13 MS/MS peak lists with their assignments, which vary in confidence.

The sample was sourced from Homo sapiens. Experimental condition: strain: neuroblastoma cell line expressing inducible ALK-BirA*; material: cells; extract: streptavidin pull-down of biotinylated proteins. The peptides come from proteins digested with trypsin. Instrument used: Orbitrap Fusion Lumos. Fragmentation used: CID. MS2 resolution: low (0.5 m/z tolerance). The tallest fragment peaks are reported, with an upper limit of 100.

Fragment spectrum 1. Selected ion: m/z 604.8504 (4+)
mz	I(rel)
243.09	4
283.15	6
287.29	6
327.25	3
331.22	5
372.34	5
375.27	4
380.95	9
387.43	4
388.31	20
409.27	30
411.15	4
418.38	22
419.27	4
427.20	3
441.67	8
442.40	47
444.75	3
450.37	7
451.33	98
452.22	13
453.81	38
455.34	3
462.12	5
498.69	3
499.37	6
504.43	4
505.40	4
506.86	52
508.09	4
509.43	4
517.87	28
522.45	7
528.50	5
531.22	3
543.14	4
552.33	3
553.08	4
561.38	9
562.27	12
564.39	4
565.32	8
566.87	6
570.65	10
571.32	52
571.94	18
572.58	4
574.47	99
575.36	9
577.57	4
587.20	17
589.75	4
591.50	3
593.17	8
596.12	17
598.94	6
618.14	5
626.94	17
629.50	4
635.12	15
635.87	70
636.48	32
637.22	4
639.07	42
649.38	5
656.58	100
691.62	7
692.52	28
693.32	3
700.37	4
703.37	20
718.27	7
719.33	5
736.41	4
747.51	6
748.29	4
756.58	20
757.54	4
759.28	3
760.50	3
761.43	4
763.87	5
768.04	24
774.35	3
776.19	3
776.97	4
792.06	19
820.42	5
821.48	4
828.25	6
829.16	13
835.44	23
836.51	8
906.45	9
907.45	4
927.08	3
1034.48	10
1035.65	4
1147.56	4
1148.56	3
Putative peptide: no reliable match
Precursor neutral mass: 2415.372 Da

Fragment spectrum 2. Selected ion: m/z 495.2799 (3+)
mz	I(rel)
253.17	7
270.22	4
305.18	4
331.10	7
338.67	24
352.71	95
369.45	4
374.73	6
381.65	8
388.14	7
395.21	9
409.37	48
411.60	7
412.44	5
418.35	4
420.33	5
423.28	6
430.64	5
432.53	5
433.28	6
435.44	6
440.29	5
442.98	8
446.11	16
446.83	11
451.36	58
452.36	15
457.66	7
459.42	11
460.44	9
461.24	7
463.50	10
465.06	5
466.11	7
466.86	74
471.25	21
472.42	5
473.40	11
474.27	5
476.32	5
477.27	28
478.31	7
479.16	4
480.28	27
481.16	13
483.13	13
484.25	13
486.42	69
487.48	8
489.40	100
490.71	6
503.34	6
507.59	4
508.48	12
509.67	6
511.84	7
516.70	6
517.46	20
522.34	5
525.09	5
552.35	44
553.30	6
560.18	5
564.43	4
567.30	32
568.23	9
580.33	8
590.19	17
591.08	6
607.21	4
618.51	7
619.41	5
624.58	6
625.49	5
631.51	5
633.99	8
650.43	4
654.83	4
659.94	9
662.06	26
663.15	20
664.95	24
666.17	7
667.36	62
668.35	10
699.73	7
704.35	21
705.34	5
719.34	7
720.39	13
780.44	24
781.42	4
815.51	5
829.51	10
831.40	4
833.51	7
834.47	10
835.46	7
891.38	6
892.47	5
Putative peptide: [+304.2071]-C[+45.9877]LHLDTK[+304.2071]
Confidence in the match: 75%
Close rivals: none in contention
Precursor neutral mass: 1482.818 Da
Assigned peaks: parent-H2O+++ (489.40); b3++ (352.71); b5++ (466.86); y3 (667.36); y1 (451.36); b4++ (409.37); y2 (552.35); b2 (567.30); y4 (780.44); b3 (704.35); b6++ (517.46); y1 M+1 (452.36); b6-H2O++ (508.48); y5++ (459.42); y3 M+1 (668.35); b2 M+1 (568.23); y2 M+1 (553.30); b3 M+1 (705.34); y4 M+1 (781.42)

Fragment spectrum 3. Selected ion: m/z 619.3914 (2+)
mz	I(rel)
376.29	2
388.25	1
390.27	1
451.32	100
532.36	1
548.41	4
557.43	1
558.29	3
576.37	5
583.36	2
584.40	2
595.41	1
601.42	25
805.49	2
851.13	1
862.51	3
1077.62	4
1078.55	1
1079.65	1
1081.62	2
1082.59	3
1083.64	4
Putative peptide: [+304.2071]-AGPLSGK[+304.2071]
Confidence in the match: 50%
Close rivals: none in contention
Precursor neutral mass: 1236.768 Da
Assigned peaks: y1 (451.32); y6 (862.51); b1 (376.29); y3 (595.41)

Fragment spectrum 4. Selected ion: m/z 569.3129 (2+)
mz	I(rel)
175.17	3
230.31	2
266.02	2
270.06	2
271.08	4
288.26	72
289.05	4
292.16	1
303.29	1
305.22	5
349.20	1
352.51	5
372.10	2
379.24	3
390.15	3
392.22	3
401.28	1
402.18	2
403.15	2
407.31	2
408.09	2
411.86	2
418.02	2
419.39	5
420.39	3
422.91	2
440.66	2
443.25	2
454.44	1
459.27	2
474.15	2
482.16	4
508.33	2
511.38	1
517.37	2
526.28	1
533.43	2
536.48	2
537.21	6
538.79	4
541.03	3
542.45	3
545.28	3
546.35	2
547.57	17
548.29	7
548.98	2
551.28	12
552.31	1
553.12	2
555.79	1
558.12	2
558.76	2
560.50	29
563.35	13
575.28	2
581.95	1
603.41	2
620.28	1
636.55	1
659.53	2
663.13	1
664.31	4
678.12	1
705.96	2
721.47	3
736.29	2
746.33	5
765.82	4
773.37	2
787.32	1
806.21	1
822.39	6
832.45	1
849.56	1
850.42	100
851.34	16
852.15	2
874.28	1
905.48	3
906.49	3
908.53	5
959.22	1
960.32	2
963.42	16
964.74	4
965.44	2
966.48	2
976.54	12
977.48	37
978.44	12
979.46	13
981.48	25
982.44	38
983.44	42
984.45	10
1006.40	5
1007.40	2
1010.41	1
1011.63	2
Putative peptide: [+304.2071]-SGNTGELR
Confidence in the match: 60%
Close rivals: none in contention
Precursor neutral mass: 1136.611 Da
Assigned peaks: b6 (850.42); y2 or y5++ (288.26); parent-H2O++ (560.50); b6 M+1 (851.34); b7 (963.42); b3 (563.35); a6 (822.39); y7 (746.33); b4 (664.31); y2-NH3 (271.08); b5 (721.47); b1 (392.22); y1 (175.17); b3-H2O (545.28)

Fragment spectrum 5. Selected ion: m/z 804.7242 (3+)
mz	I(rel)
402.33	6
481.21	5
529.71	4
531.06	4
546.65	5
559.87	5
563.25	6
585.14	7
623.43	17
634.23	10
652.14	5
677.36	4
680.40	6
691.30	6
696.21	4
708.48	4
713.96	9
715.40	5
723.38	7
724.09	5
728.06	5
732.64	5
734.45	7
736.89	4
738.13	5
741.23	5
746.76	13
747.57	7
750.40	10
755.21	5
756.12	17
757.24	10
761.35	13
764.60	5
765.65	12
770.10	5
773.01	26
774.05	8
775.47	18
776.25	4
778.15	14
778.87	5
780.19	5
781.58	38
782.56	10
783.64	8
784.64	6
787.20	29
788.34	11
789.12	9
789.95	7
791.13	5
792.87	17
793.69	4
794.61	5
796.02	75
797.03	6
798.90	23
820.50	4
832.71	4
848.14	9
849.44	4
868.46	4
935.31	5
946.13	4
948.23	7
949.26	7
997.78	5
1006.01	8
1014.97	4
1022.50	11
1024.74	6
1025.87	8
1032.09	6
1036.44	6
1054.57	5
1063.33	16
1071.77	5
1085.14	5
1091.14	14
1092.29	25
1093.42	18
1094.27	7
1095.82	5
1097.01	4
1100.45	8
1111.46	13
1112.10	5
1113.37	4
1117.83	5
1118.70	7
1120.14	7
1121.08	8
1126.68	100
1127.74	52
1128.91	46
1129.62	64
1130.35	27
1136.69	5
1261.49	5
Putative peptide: no confident match
Precursor neutral mass: 2411.151 Da

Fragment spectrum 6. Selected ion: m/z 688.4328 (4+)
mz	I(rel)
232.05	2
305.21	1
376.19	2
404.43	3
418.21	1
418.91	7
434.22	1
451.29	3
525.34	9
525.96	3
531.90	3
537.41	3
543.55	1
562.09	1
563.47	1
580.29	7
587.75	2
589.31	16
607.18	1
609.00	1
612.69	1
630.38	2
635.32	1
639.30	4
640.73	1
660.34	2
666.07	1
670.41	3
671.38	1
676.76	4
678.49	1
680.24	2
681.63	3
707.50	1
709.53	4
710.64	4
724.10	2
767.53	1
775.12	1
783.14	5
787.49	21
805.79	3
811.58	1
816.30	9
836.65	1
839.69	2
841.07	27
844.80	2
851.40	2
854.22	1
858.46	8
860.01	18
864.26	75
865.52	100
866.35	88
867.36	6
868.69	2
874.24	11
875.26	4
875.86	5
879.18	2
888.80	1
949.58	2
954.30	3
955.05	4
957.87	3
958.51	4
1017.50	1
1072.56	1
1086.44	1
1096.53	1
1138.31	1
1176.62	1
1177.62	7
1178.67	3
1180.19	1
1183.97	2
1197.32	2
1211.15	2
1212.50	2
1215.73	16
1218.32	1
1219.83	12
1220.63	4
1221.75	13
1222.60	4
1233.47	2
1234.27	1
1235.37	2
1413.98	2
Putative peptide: [+304.2071]-VK[+304.2071]PEDK[+304.2071]K[+304.2071]EEK[+304.2071]
Confidence in the match: 90%
Close rivals: none in contention
Formula: C93[13C]35H217N19[15N]10O34 | Monoisotopic mass: 2749.7020 Da | Intensity explained: 14% | Precursor neutral mass: 2749.702 Da | Residues whose order the peaks leave open: V1-K2, P3-D5
Assigned peaks: y5++ (787.49); b5++ (589.31); y5+++ (525.34); b5 (1177.62); y2 (580.29); b2++ (418.91); y3 (709.53); b6++ (805.79); y1 (451.29); b5 M+1 (1178.67); y8++ (957.87); a1 (376.19)

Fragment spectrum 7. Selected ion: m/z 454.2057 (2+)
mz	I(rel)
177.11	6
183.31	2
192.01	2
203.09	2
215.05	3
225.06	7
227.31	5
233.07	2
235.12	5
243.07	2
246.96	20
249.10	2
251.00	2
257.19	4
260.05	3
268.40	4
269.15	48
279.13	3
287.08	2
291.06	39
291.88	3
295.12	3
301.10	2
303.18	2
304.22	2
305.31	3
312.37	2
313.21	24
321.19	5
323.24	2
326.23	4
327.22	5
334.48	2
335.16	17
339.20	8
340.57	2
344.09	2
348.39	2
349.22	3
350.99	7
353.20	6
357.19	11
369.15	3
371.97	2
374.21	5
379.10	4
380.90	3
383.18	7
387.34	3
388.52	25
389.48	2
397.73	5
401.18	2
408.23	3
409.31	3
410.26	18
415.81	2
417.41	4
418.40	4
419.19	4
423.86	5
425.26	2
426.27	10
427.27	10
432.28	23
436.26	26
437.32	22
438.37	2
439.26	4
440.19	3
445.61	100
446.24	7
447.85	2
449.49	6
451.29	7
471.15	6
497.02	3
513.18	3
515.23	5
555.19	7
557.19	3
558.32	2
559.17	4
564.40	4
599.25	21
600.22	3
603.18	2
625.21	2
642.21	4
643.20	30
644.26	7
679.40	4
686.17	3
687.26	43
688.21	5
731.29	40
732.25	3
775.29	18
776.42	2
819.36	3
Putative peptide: no confident match
Precursor neutral mass: 906.397 Da

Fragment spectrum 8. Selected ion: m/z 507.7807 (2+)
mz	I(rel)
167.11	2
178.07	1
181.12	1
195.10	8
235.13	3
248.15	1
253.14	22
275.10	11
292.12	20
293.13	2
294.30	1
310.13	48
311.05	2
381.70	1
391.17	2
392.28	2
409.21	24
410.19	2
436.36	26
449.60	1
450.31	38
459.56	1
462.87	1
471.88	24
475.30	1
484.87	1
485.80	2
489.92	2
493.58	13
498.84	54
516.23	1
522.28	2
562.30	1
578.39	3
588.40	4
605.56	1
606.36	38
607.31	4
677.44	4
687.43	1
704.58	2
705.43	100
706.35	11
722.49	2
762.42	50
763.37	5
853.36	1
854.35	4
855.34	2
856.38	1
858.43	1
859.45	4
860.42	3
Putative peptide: unidentified
Precursor neutral mass: 1013.547 Da

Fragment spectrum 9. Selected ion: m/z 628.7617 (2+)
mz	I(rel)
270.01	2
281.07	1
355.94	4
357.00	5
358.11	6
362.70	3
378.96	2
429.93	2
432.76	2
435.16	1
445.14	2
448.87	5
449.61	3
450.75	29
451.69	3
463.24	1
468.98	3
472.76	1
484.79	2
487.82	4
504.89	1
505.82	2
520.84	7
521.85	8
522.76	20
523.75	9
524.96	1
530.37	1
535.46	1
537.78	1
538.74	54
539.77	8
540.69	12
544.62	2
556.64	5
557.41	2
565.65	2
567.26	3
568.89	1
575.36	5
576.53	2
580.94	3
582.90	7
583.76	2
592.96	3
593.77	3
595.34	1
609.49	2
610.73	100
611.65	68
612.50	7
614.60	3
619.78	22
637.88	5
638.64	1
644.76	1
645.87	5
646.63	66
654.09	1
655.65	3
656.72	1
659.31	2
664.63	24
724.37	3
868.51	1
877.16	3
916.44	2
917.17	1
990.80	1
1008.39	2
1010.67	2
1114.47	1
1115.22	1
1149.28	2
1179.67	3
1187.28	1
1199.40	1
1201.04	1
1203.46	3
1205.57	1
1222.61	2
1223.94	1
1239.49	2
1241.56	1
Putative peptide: no reliable match
Precursor neutral mass: 1255.509 Da

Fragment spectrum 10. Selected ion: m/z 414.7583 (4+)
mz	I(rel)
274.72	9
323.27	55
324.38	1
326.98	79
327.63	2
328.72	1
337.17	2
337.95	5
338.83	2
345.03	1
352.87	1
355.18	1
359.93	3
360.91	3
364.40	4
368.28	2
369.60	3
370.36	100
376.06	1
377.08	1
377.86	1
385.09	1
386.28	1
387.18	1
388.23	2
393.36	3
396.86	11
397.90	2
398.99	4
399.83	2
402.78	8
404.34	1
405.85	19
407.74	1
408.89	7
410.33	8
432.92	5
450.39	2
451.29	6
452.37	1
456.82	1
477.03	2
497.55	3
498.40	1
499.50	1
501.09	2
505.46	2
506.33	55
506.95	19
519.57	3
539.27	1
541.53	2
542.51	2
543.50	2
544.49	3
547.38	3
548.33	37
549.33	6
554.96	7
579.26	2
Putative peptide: [+304.2071]-RTASPPPPPK[+304.2071]
Confidence in the match: 30%
Close rivals: none in contention
Precursor neutral mass: 1655.004 Da
Assigned peaks: b7++ (506.33); y3++ (323.27); y2 (548.33); y2++ (274.72); y1 (451.29); y2 M+1 (549.33); y1 M+1 (452.37)

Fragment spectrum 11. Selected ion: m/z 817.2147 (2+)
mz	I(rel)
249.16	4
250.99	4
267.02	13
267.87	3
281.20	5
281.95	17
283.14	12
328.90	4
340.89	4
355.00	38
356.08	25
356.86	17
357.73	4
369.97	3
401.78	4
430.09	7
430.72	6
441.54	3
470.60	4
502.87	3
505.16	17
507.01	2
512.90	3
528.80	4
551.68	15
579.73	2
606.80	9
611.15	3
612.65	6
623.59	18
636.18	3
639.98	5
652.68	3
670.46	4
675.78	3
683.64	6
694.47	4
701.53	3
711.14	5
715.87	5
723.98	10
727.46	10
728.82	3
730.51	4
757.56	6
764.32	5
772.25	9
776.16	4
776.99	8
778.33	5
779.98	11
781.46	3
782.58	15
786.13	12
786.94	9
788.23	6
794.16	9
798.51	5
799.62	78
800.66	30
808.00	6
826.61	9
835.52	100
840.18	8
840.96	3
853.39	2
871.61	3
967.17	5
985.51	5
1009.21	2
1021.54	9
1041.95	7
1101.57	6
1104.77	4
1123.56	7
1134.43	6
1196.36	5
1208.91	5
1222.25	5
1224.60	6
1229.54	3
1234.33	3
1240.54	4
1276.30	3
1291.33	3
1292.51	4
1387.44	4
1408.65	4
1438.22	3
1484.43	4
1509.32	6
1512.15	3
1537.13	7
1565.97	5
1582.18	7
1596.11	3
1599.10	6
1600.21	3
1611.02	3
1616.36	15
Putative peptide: none found
Precursor neutral mass: 1632.415 Da

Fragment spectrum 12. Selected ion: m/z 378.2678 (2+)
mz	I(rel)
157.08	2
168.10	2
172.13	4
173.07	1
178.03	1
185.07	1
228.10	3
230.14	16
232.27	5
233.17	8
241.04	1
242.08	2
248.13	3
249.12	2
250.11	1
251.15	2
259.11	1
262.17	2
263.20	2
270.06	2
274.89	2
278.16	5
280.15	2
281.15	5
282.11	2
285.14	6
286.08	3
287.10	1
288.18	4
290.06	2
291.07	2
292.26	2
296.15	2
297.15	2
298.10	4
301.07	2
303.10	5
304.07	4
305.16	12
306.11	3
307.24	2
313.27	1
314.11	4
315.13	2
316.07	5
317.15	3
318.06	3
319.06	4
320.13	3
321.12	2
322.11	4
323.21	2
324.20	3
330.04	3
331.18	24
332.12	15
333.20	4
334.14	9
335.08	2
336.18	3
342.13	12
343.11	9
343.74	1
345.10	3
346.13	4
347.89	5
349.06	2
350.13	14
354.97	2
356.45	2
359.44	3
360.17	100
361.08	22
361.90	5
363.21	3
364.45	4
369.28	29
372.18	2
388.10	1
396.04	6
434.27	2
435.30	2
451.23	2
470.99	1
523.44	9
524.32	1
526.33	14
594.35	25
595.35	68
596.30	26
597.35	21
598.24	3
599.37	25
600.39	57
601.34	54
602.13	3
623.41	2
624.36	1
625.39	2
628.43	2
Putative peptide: unidentified
Precursor neutral mass: 754.521 Da

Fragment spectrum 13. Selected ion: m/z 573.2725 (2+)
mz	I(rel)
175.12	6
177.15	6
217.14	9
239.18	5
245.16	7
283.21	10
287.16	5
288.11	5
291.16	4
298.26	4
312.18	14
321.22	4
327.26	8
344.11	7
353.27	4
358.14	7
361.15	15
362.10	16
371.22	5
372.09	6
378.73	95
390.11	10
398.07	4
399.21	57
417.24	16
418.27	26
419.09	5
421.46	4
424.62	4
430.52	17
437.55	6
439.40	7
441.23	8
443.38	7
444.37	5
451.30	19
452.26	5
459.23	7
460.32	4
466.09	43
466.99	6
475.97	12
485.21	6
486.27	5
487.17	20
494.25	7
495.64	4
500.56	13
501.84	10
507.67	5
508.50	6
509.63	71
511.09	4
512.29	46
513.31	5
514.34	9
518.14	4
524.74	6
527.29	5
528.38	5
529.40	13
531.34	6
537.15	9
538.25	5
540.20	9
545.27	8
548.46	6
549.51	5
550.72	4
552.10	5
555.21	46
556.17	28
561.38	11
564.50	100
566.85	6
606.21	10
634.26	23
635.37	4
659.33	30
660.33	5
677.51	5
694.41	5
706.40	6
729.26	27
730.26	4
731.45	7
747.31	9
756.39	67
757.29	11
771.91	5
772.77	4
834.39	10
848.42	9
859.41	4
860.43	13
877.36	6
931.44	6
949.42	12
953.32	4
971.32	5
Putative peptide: no confident match
Precursor neutral mass: 1144.530 Da